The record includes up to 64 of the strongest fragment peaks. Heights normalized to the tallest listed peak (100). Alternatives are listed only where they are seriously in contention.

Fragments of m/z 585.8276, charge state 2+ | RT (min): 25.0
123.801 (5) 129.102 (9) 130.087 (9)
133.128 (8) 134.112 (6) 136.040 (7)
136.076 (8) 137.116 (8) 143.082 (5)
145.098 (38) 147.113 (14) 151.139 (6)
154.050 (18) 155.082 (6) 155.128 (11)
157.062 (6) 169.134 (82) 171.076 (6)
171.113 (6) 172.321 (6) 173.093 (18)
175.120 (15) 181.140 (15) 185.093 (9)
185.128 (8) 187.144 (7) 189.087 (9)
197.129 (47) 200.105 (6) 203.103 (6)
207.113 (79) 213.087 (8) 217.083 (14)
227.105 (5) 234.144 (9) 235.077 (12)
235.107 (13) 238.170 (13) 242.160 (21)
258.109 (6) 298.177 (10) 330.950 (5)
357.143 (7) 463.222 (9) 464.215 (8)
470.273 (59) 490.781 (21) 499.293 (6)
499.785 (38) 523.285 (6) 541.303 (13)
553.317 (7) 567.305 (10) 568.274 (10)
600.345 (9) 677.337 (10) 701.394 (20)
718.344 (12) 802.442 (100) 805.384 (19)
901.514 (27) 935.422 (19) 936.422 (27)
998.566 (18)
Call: TAPVTTTSAVSK(+8) (confidence 0.99)
Elemental formula: C43[13C]6H87N11[15N]2O19 | Calculated mass: 1169.6383 Da | Matched intensity: 33% | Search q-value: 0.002 | Protein: Protein piccolo (PCLO, Q9Y6V0) | Neutral mass: 1169.641 Da | Order not shown by the fragments: T1-A2, T7-V10
Annotation: y1-H2O (137.12) | a2 (145.10) | b2-H2O (155.08) | y1 (155.13) | b2 (173.09) | y2 (242.16) | internal PVT (298.18) | y10-H2O++ (490.78) | y10++ (499.79) | y6 (600.35) | y7 (701.39) | y8 (802.44) | y9 (901.51) | y10 (998.57)

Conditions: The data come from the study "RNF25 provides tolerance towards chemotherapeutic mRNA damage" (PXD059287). This one is from Homo sapiens. Digested with trypsin. Setup: Q Exactive Plus, HCD.